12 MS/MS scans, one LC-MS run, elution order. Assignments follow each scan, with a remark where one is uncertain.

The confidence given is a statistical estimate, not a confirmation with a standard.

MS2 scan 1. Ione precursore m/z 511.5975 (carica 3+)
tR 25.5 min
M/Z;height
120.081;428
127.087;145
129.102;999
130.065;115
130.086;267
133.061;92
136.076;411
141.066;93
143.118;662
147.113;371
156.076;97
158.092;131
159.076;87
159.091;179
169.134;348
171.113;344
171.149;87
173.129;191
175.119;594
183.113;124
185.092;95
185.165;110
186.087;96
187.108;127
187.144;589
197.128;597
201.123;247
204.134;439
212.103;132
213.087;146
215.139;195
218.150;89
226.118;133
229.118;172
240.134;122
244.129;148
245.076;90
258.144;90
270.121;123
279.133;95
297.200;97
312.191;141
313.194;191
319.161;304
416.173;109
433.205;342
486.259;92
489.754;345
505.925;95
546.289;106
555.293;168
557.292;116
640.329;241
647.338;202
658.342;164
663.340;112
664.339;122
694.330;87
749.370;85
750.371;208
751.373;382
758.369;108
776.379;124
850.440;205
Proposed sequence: RTPAEIREEFER 65%
Matched peaks:
- imm F, 120.081
- y(1)-NH3, 158.092
- y(1), 175.119
- y(3)^2, 226.118
- y(7)^2, 489.754
- precursor-NH3^3, 505.925
- b(5), 555.293

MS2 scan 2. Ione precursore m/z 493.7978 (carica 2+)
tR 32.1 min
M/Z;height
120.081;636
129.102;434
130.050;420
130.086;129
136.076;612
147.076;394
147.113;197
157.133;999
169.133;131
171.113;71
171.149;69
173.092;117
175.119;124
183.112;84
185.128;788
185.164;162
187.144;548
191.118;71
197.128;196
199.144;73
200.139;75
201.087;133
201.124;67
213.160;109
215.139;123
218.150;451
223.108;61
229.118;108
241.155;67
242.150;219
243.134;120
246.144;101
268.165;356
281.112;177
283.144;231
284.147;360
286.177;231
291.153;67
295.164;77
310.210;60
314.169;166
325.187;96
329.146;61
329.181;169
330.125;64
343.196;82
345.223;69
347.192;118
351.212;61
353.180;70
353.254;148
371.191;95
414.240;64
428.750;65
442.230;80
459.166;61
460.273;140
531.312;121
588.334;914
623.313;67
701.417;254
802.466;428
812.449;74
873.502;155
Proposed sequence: LATLGALEAK 99%
Matched peaks:
- y(1)-H2O, 129.102
- y(1)-NH3, 130.086
- y(1), 147.113
- a(2), 157.133
- internal LG, 171.113
- internal AT, 173.092
- b(2), 185.128
- internal TL-CO, 187.144
- internal TL-H2O, 197.128
- y(2)-H2O, 200.139
- internal EA, 201.087
- y(2)-NH3, 201.124
- internal TL, 215.139
- y(2), 218.150
- internal LGA, 242.150
- internal LE, 243.134
- b(3)-H2O, 268.165
- b(3), 286.177
- internal ALE, 314.169
- y(3)-H2O, 329.181
- internal ATLG, 343.196
- y(3), 347.192
- y(7)^2, 351.212
- internal GALE, 371.191
- y(4), 460.273
- y(5), 531.312
- y(6), 588.334
- y(7), 701.417
- y(8), 802.466
- y(9), 873.502

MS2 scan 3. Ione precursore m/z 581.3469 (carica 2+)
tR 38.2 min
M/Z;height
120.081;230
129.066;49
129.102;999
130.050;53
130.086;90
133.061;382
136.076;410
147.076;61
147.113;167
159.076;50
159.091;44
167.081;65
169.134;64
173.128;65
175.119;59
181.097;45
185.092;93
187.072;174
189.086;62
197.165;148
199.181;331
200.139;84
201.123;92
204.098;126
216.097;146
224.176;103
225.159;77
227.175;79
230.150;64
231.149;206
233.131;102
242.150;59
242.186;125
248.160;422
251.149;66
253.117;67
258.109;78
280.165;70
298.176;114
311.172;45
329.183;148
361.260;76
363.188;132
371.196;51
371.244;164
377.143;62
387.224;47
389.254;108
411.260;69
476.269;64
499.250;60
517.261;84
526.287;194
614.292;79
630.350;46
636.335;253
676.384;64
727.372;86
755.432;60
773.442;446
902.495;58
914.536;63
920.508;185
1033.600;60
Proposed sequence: KLFPSLLDTK 99%
Matched peaks:
- imm F, 120.081
- y(1)-H2O, 129.102
- y(1)-NH3, 130.086
- y(1), 147.113
- b(2)-H2O, 224.176
- b(2)-NH3, 225.159
- y(2)-H2O, 230.150
- b(2), 242.186
- y(2), 248.160
- internal PSL-H2O, 280.165
- internal PSL, 298.176
- a(3), 361.260
- y(3), 363.188
- b(3)-H2O, 371.244
- y(7)^2, 387.224
- b(3), 389.254
- internal PSLL, 411.260
- y(4), 476.269
- internal PSLLD, 526.287
- y(6), 676.384
- y(7)-H2O, 755.432
- y(7), 773.442
- y(8)-H2O, 902.495
- b(8), 914.536
- y(8), 920.508
- y(9), 1033.600

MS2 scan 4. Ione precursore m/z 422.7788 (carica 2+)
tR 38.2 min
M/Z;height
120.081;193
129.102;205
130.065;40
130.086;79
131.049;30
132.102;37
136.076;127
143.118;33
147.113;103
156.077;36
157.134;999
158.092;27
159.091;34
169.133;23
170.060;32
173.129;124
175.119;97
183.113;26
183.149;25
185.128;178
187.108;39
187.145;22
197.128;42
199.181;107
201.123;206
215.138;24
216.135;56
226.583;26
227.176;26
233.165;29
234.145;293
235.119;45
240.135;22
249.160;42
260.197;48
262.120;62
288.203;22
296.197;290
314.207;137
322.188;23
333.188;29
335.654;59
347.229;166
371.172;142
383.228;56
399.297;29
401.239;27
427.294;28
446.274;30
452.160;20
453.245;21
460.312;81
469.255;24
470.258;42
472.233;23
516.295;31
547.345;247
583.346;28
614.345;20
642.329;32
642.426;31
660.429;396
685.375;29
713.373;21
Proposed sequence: AIISLLSK 99%
Matched peaks:
- y(1)-H2O, 129.102
- y(1)-NH3, 130.086
- y(1), 147.113
- a(2), 157.134
- internal IS-CO, 173.129
- internal IS-H2O, 183.113
- b(2), 185.128
- internal II-CO, 199.181
- internal IS, 201.123
- y(2)-H2O, 216.135
- internal II, 227.176
- y(2), 234.145
- internal IIS-H2O, 296.197
- internal IIS, 314.207
- y(3), 347.229
- internal SLLS, 401.239
- internal IISL, 427.294
- y(4), 460.312
- y(5), 547.345
- y(6), 660.429

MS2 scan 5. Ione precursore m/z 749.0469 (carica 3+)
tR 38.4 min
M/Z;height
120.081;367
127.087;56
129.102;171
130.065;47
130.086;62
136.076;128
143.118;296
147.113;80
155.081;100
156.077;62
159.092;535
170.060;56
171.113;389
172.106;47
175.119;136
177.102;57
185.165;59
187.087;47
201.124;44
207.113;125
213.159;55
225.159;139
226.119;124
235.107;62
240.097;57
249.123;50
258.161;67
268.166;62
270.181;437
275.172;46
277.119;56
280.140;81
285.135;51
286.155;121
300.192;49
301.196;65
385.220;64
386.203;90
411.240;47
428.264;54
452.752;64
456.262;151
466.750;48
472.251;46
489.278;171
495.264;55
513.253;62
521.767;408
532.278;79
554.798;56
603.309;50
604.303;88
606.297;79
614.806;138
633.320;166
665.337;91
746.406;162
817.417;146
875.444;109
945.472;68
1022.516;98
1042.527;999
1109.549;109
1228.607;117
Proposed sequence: AAHKQEPGLGFSFELTEQQK 99%
Matched peaks:
- imm F, 120.081
- y(1)-H2O, 129.102
- y(1)-NH3, 130.086
- y(1), 147.113
- internal PGL, 268.166
- y(2), 275.172
- b(3), 280.140
- y(3)-H2O, 385.220
- y(3)-NH3, 386.203
- b(9)^2, 466.750
- b(10)^2, 495.264
- y(4), 532.278
- b(12)-H2O^2, 603.309
- y(5), 633.320
- b(6), 665.337
- y(6), 746.406
- y(7), 875.444
- y(8), 1022.516
- y(9), 1109.549

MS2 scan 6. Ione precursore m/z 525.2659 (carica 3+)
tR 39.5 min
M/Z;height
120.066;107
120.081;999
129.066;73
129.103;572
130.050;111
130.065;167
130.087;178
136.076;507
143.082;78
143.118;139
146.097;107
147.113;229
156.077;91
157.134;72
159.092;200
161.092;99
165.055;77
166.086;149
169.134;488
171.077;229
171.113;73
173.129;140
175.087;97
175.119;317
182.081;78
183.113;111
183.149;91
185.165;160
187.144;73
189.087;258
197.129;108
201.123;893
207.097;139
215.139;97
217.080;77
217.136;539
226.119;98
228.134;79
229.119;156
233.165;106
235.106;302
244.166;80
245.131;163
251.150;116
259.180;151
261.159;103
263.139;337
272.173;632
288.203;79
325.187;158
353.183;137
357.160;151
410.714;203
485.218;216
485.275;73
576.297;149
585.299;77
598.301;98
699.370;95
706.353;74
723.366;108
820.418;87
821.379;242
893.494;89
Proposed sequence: TSEWIGTLVM[Oxidation]QHR 60%
Matched peaks:
- imm W, 159.092
- a(2), 161.092
- b(2)-H2O, 171.077
- y(1), 175.119
- b(2), 189.087
- y(8)-CH4SO, 893.494

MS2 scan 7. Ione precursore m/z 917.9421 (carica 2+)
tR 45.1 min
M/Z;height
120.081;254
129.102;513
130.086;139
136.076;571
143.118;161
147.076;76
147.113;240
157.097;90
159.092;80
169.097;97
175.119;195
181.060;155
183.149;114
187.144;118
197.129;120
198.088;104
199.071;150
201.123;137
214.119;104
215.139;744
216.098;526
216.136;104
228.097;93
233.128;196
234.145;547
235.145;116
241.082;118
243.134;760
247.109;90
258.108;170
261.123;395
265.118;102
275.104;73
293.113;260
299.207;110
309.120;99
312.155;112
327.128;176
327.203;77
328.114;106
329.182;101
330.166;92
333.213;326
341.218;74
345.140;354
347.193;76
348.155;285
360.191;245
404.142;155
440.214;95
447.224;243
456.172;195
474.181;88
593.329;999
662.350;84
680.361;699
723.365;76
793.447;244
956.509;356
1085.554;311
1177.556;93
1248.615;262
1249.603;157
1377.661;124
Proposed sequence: LESQEYEYLSPYVSK 99%
Matched peaks:
- y(1)-H2O, 129.102
- y(1)-NH3, 130.086
- imm Y, 136.076
- y(1), 147.113
- internal SQ-H2O, 198.088
- internal LS, 201.123
- a(2), 215.139
- internal SQ, 216.098
- y(2)-H2O, 216.136
- internal PY-CO, 233.128
- y(2), 234.145
- b(2), 243.134
- internal QE, 258.108
- internal PY, 261.123
- internal EY-CO, 265.118
- internal EY-H2O, 275.104
- internal EY, 293.113
- b(3)-H2O, 312.155
- internal ESQ-H2O, 327.128
- b(3), 330.166
- y(3), 333.213
- internal ESQ, 345.140
- internal SPY, 348.155
- internal PYV, 360.191
- b(4)-H2O, 440.214
- internal SPYV, 447.224
- internal ESQE, 474.181
- y(5), 593.329
- y(6)-H2O, 662.350
- y(6), 680.361
- y(7), 793.447
- y(8), 956.509
- y(9), 1085.554
- y(10), 1248.615
- y(11), 1377.661

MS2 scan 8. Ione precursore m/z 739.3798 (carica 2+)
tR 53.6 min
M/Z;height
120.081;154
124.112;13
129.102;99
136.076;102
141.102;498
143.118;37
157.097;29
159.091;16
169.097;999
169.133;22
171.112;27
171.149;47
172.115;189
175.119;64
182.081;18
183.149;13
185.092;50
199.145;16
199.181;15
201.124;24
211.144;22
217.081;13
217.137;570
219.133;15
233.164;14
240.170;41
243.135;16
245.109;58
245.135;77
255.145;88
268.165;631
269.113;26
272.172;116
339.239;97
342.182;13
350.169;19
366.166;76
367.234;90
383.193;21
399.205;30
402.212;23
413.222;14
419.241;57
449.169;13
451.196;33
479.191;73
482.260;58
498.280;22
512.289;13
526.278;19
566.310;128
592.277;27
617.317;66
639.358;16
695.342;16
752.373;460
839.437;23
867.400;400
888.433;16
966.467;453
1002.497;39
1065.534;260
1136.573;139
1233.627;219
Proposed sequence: MIPAVVDGEFFPR 99%
Matched peaks:
- imm F, 120.081
- internal PA-CO, 141.102
- internal AV-CO, 143.118
- internal PA, 169.097
- internal AV, 171.112
- internal VV-CO, 171.149
- y(1), 175.119
- internal IP-CO, 183.149
- internal VV, 199.145
- internal IP, 211.144
- a(2), 217.137
- b(2), 245.135
- y(2)-NH3, 255.145
- internal PAV, 268.165
- y(2), 272.172
- b(3), 342.182
- internal PAVV, 367.234
- y(3)-NH3, 402.212
- b(4), 413.222
- y(3), 419.241
- internal DGEF, 449.169
- internal PAVVD, 482.260
- b(5), 512.289
- y(4), 566.310
- y(11)^2, 617.317
- y(6), 752.373
- y(7), 867.400
- y(8), 966.467
- y(9), 1065.534
- y(10), 1136.573
- y(11), 1233.627

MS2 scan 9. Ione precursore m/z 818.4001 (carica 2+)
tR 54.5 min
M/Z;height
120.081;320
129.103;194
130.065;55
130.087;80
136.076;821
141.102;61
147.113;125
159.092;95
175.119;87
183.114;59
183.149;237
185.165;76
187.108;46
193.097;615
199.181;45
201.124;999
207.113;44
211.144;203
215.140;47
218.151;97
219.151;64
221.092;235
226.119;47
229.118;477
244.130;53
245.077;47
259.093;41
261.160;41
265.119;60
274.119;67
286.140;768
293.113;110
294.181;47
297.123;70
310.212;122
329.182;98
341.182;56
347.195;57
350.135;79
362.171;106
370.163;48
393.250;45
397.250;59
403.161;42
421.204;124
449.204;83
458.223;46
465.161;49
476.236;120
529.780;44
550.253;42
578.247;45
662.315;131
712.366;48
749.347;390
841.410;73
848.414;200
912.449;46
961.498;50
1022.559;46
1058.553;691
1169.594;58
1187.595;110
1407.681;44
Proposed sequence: DLGYEPLVSWEEAK 99%
Matched peaks:
- y(1)-H2O, 129.103
- y(1)-NH3, 130.087
- imm Y, 136.076
- y(1), 147.113
- imm W, 159.092
- internal PL-CO, 183.149
- internal VS, 187.108
- internal GY-CO, 193.097
- a(2), 201.124
- internal PL, 211.144
- y(2), 218.151
- internal GY, 221.092
- b(2), 229.118
- internal EE, 259.093
- internal YE-CO, 265.119
- internal SW, 274.119
- b(3), 286.140
- internal YE, 293.113
- internal PLV, 310.212
- y(3)-H2O, 329.182
- y(3), 347.195
- internal GYE, 350.135
- internal SWE, 403.161
- b(4), 449.204
- y(4)-H2O, 458.223
- y(4), 476.236
- y(9)^2, 529.780
- a(5), 550.253
- b(5), 578.247
- y(5), 662.315
- internal PLVSWE, 712.366
- y(6), 749.347
- y(7), 848.414
- y(8), 961.498
- y(9), 1058.553
- y(10)-H2O, 1169.594
- y(10), 1187.595
- y(12), 1407.681

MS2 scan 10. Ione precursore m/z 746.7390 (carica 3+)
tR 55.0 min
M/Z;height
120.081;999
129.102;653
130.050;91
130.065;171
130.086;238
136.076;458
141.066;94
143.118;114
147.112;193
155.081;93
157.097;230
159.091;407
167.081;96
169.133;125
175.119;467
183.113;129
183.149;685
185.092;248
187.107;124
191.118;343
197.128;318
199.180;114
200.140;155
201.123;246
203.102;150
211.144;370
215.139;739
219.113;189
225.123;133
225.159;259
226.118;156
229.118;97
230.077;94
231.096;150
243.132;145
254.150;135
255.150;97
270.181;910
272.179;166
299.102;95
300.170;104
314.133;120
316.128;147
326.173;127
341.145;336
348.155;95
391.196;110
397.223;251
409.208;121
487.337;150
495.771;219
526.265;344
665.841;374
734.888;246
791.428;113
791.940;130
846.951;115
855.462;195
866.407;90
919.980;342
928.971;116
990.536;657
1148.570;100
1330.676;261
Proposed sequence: GVILPIWEPQDPSFGDKIAR 90%
Matched peaks:
- imm F, 120.081
- a(2), 129.102
- b(2), 157.097
- imm W, 159.091
- y(1), 175.119
- b(3), 270.181
- internal PQD, 341.145
- internal PIW, 397.223
- y(4), 487.337
- y(9)^2, 495.771
- internal PIWE, 526.265
- y(12)^2, 665.841
- y(9), 990.536
- y(12), 1330.676

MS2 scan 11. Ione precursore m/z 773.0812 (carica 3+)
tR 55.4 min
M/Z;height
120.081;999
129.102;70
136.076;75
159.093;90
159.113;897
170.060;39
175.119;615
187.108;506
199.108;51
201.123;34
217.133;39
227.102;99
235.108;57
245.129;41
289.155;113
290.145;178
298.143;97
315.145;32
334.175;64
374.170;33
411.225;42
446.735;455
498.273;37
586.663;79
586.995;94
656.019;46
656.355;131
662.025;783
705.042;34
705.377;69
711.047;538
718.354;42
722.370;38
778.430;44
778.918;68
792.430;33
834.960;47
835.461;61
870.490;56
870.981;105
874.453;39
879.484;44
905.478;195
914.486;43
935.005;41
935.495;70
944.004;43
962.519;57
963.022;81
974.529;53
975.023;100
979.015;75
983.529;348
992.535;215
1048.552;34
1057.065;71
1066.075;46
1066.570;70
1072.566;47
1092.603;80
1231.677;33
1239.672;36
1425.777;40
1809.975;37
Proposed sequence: SVFPEAIIIRPSDIFGREDR 90%
Matched peaks:
- imm F, 120.081
- a(2), 159.113
- y(1), 175.119
- b(2), 187.108
- internal PE-CO, 199.108
- internal FP-CO, 217.133
- internal PE, 227.102
- internal FP, 245.129
- y(2), 290.145
- b(3), 334.175
- internal FPE, 374.170
- internal PEAI, 411.225
- y(7)^2, 446.735
- y(17)^3, 662.025
- y(18)^3, 711.047
- y(12)-NH3^2, 722.370
- y(13)-H2O^2, 778.430
- y(13)-NH3^2, 778.918
- b(15)-NH3^2, 834.960
- y(14)-NH3^2, 835.461
- y(15)-H2O^2, 870.490
- y(15)-NH3^2, 870.981
- y(7)-H2O, 874.453
- y(15)^2, 879.484
- y(16)-H2O^2, 935.005
- y(16)-NH3^2, 935.495
- y(16)^2, 944.004
- y(17)-H2O^2, 983.529
- y(17)^2, 992.535
- y(18)-H2O^2, 1057.065
- y(18)^2, 1066.075
- y(18)^2 M+1, 1066.570
- b(13), 1425.777

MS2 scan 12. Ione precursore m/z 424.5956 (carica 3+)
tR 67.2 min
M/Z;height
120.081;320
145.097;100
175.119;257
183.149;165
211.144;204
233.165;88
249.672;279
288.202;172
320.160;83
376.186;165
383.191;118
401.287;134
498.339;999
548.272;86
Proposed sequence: TAFLDLLPLIR 99%
Matched peaks:
- imm F, 120.081
- a(2), 145.097
- y(1), 175.119
- internal LP-CO, 183.149
- internal LP, 211.144
- y(4)^2, 249.672
- y(2), 288.202
- b(3), 320.160
- internal FLD, 376.186
- y(3), 401.287
- y(4), 498.339
- b(5), 548.272

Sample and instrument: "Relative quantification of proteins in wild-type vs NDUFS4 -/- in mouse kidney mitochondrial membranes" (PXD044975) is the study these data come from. In terms of species, the sample is from Mus musculus. The digesting enzyme was trypsin. Fragmentation: HCD; instrument: Q Exactive HF.